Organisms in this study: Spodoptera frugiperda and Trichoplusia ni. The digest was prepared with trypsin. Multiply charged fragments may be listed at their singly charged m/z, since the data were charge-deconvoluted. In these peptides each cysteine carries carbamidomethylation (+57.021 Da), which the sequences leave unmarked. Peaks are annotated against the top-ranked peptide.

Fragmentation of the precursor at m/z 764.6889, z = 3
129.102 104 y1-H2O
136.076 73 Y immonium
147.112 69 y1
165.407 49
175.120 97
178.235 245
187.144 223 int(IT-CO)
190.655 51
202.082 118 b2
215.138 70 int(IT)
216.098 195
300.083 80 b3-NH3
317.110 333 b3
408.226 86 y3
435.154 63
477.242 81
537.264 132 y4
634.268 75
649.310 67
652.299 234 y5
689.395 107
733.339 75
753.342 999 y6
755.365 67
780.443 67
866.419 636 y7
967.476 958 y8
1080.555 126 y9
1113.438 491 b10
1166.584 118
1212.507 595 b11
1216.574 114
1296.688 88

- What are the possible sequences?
  SNDYTSDKSDVITLTDENFK
Reliability: confident, 99%
Next best: none close

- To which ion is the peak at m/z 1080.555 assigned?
  Identity of m/z 1080.555: y9 - the last 9 residues (ITLTDENFK), charge 1+.

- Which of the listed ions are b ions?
  b2, b3, b10 and b11.

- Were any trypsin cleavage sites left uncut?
  Total missed: 1 (after K8).